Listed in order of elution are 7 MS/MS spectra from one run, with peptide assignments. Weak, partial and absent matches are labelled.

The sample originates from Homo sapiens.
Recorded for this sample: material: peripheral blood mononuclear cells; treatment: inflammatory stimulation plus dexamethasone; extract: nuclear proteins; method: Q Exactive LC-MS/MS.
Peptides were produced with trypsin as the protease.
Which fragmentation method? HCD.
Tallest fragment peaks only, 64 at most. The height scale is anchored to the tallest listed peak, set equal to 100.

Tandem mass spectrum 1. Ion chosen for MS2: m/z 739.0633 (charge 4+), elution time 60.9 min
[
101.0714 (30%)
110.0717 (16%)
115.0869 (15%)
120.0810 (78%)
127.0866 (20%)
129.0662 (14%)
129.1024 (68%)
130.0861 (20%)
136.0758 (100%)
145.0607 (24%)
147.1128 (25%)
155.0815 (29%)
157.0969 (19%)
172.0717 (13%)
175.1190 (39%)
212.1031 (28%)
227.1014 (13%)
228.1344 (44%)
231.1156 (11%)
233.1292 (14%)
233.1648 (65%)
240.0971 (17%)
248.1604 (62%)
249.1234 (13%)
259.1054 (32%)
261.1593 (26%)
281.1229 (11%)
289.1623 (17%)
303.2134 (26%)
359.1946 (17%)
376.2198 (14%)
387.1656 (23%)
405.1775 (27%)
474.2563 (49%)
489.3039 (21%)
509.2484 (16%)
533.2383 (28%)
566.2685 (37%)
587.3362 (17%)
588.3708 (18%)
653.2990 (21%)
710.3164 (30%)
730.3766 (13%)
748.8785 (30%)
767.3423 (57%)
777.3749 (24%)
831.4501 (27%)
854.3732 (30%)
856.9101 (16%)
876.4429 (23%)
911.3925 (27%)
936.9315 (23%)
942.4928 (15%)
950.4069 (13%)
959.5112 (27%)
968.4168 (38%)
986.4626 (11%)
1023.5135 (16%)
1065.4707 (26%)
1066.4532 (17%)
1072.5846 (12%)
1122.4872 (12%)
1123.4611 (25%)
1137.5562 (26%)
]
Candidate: SGNFGGSRN(deam)MGGPYGGGNYGPGGSGGSGGYGGR
Reliability: 85%
Next best: SGN(deam)FGGSRNMGGPYGGGNYGPGGSGGSGGYGGR (10%)
Modified residues: deamidation on N9
Chemical formula: C121H173N41O45S
Monoisotopic mass: 2952.2230 Da
Error: +0.4 ppm
Share of listed intensity explained: 40%
Organism: Homo sapiens
Neutral mass: 2952.224 Da
Order taken from the database: S1-G2, F4-G12, P13-Y19, G29-Y30
Peak assignments (top candidate): 120.08 -> imm F, 136.08 -> imm Y, 145.06 -> b2, 172.07 -> int GGG, 175.12 -> y1, 212.10 -> int GGP, 259.11 -> b3, 289.16 -> y3, 509.25 -> y5, 533.24 -> y13²⁺, 566.27 -> y6, 653.30 -> y7, 710.32 -> y8, 767.34 -> y9, 854.37 -> y10, 911.39 -> y11, 950.41 -> y12-H2O, 968.42 -> y12, 1065.47 -> y13, 1122.49 -> y14, 1123.46 -> b12

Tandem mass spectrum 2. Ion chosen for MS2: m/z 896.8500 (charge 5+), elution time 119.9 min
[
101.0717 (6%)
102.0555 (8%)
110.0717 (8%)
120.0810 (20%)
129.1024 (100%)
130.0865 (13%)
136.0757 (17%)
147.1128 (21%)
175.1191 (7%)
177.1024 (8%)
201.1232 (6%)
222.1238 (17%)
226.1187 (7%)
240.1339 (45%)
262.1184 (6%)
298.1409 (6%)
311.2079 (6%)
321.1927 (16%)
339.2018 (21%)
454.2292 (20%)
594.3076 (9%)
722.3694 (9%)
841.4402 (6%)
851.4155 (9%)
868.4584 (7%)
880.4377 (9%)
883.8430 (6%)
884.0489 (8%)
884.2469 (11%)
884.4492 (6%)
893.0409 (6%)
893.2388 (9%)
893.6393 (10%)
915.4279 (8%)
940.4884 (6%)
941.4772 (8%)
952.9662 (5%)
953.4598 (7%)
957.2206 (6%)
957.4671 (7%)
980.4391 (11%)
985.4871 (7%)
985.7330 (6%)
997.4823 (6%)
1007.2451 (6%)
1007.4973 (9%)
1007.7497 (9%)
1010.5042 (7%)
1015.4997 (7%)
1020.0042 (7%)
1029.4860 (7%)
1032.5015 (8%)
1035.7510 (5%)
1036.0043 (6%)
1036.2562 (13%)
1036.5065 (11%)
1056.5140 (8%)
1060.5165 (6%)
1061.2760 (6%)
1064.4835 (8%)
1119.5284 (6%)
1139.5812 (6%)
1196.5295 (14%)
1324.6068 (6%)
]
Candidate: QKVDSLLEN(deam)LEKIEKEQSKQAVEMKNDKSEEEQSSSSVK
Reliability: 15%
Next best: QKVDSLLENLEKIEKEQSKQAVEMKN(deam)DKSEEEQSSSSVK (15%); Q(deam)KVDSLLENLEKIEKEQSKQAVEMKNDKSEEEQSSSSVK (10%); QKVDSLLENLEKIEKEQSKQ(deam)AVEMKNDKSEEEQSSSSVK (5%)
Neutral mass: 4479.214 Da
Peak assignments (top candidate): 101.07 -> a1, 102.06 -> imm E, 120.08 -> b2-H2O²⁺, 129.10 -> y1-H2O, 130.09 -> y1-NH3, 147.11 -> y1, 240.13 -> b2-NH3, 339.20 -> b3-NH3, 454.23 -> b4-NH3, 594.31 -> y6, 722.37 -> y7, 851.42 -> y8, 893.24 -> precursor-H2O⁵⁺, 940.49 -> b16-H2O²⁺, 980.44 -> y9, 1010.50 -> b9-H2O, 1196.53 -> y11, 1324.61 -> y12

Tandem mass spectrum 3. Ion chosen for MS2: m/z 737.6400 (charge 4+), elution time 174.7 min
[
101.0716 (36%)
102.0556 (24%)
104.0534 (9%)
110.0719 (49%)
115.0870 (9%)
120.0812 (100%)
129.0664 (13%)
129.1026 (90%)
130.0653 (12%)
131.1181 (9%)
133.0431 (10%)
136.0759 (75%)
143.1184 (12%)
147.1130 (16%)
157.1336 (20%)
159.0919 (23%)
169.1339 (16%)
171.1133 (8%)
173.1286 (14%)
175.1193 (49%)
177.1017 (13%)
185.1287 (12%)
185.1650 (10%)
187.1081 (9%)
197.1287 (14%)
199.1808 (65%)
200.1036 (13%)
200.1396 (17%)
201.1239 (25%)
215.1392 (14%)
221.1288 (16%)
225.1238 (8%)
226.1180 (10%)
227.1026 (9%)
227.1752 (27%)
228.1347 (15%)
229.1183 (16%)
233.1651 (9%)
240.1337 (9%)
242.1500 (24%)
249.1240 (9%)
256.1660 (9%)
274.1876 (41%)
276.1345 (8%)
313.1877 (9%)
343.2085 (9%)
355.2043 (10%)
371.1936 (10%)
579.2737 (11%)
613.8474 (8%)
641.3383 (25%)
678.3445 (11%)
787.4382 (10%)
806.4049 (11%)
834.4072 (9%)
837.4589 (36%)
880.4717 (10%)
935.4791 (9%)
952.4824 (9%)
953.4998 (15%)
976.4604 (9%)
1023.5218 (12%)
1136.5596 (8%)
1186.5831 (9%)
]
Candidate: IITFTKN(deam)NQFQALLQYADPVSAQHAK
Reliability: 25%
Next best: IITFTKNN(deam)QFQALLQYADPVSAQHAK (20%); IITFTKNNQFQ(deam)ALLQYADPVSAQHAK (15%); IITFTKNNQ(deam)FQALLQYADPVSAQHAK (15%)
Neutral mass: 2946.531 Da
Peak assignments (top candidate): 101.07 -> imm Q, 110.07 -> imm H, 120.08 -> imm F, 129.10 -> y1-H2O, 136.08 -> imm Y, 147.11 -> y1, 199.18 -> a2, 200.14 -> y2-H2O, 201.12 -> y2-NH3, 227.18 -> b2, 313.19 -> int QAL, 355.20 -> y3, 641.34 -> y6, 837.46 -> y8, 935.48 -> y17-NH3²⁺, 952.48 -> y9, 1023.52 -> y10, 1186.58 -> y11

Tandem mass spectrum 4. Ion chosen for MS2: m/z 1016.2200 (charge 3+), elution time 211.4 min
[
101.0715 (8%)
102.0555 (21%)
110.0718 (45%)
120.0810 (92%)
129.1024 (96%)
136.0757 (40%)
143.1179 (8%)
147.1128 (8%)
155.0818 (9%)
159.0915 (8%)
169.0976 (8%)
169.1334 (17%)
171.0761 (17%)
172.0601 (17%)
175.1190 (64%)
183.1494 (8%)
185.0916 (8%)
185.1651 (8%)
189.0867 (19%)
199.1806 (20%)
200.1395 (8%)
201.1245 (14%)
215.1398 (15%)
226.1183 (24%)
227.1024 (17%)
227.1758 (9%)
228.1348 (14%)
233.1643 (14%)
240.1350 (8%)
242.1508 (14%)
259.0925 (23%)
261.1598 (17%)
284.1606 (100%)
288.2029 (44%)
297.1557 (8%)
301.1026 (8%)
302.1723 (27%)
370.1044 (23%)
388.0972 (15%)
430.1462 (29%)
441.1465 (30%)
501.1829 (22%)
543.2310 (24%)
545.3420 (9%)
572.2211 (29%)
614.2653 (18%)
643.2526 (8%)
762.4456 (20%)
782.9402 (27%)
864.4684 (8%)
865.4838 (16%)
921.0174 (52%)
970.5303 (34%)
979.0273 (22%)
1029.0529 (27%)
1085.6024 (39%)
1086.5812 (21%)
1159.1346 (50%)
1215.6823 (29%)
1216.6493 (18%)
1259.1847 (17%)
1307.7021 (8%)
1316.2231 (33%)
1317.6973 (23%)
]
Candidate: STLIN(deam)SLFLTDLYPERVIPGAAEKIER
Reliability: 80%
Next best: STLINSLFLTDLYPERVIPGAAEKIER isolated at M+1 (15%)
Organism: Homo sapiens
Neutral mass: 3045.638 Da
Peak assignments (top candidate): 102.06 -> imm E, 120.08 -> imm F, 136.08 -> imm Y, 155.08 -> int PG, 171.08 -> b2-H2O, 175.12 -> y1, 189.09 -> b2, 199.18 -> int LI-CO, 201.12 -> int SL, 215.14 -> int TL, 226.12 -> int PGA, 227.10 -> int PE, 227.18 -> int LI, 233.16 -> int LF-CO, 261.16 -> int LF, 284.16 -> b3-H2O, 297.16 -> int PGAA, 302.17 -> b3, 545.34 -> y4, 782.94 -> y14²⁺, 864.47 -> y15²⁺, 921.02 -> y16²⁺, 970.53 -> y9, 1029.05 -> y18²⁺, 1085.60 -> y19²⁺, 1159.13 -> y20²⁺, 1215.68 -> y21²⁺, 1259.18 -> y22²⁺, 1307.70 -> y23-H2O²⁺

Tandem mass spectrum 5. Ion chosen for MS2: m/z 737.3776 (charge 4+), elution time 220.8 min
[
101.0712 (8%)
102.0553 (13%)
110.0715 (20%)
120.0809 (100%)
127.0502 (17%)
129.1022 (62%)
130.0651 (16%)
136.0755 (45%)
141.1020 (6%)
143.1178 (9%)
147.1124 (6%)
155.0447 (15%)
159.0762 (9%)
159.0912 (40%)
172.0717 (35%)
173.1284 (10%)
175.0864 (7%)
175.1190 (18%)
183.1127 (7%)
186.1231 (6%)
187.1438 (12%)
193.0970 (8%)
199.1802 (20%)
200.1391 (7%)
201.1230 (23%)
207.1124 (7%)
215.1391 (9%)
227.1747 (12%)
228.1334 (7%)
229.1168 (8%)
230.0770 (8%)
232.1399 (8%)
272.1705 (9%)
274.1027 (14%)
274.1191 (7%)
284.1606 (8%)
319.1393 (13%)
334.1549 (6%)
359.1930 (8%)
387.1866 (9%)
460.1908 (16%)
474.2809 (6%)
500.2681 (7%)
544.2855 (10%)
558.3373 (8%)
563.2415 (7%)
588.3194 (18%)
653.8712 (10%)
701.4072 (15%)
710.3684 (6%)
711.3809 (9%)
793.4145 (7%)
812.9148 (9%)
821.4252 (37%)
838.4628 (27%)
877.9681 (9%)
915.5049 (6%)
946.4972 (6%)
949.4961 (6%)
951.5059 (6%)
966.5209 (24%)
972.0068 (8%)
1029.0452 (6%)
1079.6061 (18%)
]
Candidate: GNFWSADILSTIGYDNIIQHLNNGRK
Reliability: 99%
Modified residues: none
Chemical formula: C131H200N38O40
Monoisotopic mass: 2945.4784 Da
Error: +1.0 ppm
Share of listed intensity explained: 77%
Organism: Homo sapiens
Neutral mass: 2945.481 Da
Order taken from the database: G1-N2, W4-L9, S10-T11, G13-Y14, N16-I17, N23-R25
Peak assignments: 101.07 -> imm Q, 110.07 -> imm H, 120.08 -> imm F, 129.10 -> y1-H2O, 136.08 -> imm Y, 147.11 -> y1, 155.04 -> b2-NH3, 159.08 -> int SA, 159.09 -> imm W, 172.07 -> b2, 173.13 -> int LS-CO, 183.11 -> int LS-H2O, 187.14 -> int TI-CO, 199.18 -> int IL-CO, 200.14 -> int NI-CO, 201.12 -> int LS, 215.14 -> int TI, 227.17 -> int IL, 228.13 -> int NI, 229.12 -> int DI, 230.08 -> int DN, 274.10 -> int SAD, 274.12 -> int WS, 319.14 -> b3, 334.15 -> int FW, 359.19 -> int STIG, 387.19 -> int SADI, 474.28 -> y4, 588.32 -> y5, 653.87 -> y11²⁺, 701.41 -> y6, 711.38 -> y12²⁺, 812.91 -> y14-NH3²⁺, 821.43 -> y14²⁺, 838.46 -> y7, 877.97 -> y15²⁺, 949.50 -> y8-NH3, 966.52 -> y8, 972.01 -> y17²⁺, 1079.61 -> y9

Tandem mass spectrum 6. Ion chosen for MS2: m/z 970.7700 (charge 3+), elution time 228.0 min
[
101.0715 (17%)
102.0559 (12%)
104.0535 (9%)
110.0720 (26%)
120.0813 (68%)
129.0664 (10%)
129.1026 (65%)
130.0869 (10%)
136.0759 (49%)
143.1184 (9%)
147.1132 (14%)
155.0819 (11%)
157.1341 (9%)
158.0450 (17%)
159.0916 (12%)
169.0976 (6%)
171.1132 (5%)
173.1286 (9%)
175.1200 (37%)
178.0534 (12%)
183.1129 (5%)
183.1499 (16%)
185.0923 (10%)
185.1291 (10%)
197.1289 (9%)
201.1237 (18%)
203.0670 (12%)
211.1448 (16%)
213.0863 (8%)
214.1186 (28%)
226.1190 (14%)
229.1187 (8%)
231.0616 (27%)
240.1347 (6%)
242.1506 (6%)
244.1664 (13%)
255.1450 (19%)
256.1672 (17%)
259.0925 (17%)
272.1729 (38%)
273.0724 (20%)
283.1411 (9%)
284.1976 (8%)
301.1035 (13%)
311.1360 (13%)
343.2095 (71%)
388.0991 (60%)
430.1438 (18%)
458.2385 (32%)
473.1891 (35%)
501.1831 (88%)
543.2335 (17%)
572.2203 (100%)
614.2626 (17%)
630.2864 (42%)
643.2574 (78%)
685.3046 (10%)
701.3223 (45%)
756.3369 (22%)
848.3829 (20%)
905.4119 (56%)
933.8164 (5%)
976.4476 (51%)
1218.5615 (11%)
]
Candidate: (ac)-MDDDIAALVVDNGSGMC(cam)KAGFAGDDAPR
Reliability: 90%
Modified residues: acetylation on the N-terminus and carbamidomethylation on C17
Chemical formula: C119H188N34O45S3
Monoisotopic mass: 2909.2630 Da
Error: +8.6 ppm
Share of listed intensity explained: 33%
Organism: Homo sapiens
Neutral mass: 2909.288 Da
Order taken from the database: M1-K18, G23-D24
Peak assignments: 104.05 -> imm M, 120.08 -> imm F, 175.12 -> y1, 255.15 -> y2-NH3, 256.17 -> int IAA, 272.17 -> y2, 284.20 -> int ALV, 343.21 -> y3, 458.24 -> y4, 630.29 -> y6, 701.32 -> y7, 848.38 -> y8, 905.41 -> y9, 976.45 -> y10

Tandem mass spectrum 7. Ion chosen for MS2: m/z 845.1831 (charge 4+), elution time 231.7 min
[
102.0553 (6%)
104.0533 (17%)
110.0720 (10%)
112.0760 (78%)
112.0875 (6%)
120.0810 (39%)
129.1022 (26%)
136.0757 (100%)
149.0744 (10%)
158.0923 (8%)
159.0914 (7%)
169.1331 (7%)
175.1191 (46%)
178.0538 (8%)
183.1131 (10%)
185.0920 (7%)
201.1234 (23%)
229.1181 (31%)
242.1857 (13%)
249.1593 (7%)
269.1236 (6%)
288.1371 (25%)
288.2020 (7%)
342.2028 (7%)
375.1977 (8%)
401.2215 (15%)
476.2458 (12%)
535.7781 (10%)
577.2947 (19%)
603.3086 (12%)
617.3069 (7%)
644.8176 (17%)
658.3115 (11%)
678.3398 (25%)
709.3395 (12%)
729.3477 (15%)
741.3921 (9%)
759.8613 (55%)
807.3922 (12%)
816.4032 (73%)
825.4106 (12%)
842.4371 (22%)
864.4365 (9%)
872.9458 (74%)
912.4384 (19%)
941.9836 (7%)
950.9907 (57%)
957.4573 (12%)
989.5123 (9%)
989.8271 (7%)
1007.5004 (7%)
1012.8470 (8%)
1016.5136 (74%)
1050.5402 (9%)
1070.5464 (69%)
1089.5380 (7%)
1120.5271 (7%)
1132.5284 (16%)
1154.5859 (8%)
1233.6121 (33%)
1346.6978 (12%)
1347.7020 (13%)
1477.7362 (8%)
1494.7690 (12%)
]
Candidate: LDLAGRDLTDYLMKILTERGYN(deam)FTTTAER
Reliability: 90%
Modified residues: deamidation on N22
Chemical formula: C148H237N39O49S
Monoisotopic mass: 3376.6973 Da
Error: +1.8 ppm
Share of listed intensity explained: 54%
Organism: Homo sapiens
Neutral mass: 3376.703 Da
Order taken from the database: L1-D2, A4-D7, L8-D10, K14-N22, A27-E28
Peak assignments: 102.06 -> imm E, 104.05 -> imm M, 112.09 -> imm R-NH3, 120.08 -> imm F, 136.08 -> imm Y, 158.09 -> y1-NH3, 175.12 -> y1, 201.12 -> a2, 229.12 -> b2, 242.19 -> int KI, 342.20 -> b3, 375.20 -> y3, 476.25 -> y4, 535.78 -> b10²⁺, 577.29 -> y5, 617.31 -> b11²⁺, 678.34 -> y6, 741.39 -> b7, 807.39 -> y7-H2O, 825.41 -> y7, 941.98 -> y16-H2O²⁺, 950.99 -> y16²⁺, 1007.50 -> y17-H2O²⁺, 1012.85 -> y26³⁺, 1016.51 -> y17²⁺, 1050.54 -> y27³⁺, 1070.55 -> b10, 1154.59 -> y19²⁺, 1233.61 -> b11, 1346.70 -> b12, 1347.70 -> b12 13C, 1477.74 -> b13